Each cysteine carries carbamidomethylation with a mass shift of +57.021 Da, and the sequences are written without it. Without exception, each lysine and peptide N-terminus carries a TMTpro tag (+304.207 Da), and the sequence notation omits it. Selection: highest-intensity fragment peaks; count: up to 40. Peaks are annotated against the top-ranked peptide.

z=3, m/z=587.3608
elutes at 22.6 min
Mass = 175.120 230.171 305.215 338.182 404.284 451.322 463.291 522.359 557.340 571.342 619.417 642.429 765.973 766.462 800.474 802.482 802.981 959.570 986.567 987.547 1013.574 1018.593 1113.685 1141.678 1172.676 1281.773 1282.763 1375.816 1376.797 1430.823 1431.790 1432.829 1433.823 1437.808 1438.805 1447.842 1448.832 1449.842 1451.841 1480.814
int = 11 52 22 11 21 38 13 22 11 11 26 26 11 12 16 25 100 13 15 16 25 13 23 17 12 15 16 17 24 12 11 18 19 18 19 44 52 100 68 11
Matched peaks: 451.322 -> y1 +K, 522.359 -> y2 +A, 619.417 -> y3 +P, 404.284 -> b1 +V, 1141.678 -> b8, 571.342 -> b8²⁺, 802.482 -> y5-NH3, 986.567 -> y7-H2O, 987.547 -> y7-NH3, 642.429 -> b3-NH3, 1113.685 -> a8, 305.215 -> whole tag
Suggested sequence: VVRPQGAEPAK
How sure: 90%
PTMs: only the fixed ones | Formula: C66[13C]14H136N18[15N]4O21 | Mass error: +0.2 ppm | Bond coverage: 4 of 10 | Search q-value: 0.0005 | Source protein: Calmodulin-regulated spectrin-associated protein 2 (Camsap2, Q8C1B1) | Species: Mus musculus | Measured neutral mass: 1759.061 Da | Residues whose order the peaks leave open: V2-E8

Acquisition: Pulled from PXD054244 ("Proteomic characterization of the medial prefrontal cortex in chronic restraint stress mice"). The sample was prepared from Mus musculus. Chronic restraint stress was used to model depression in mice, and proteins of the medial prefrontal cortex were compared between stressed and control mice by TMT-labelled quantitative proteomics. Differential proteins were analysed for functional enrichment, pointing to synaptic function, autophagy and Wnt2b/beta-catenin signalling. Experimental condition: material: medial prefrontal cortex. Proteolytic enzyme: trypsin. The mass spectrometer was Orbitrap Fusion Lumos.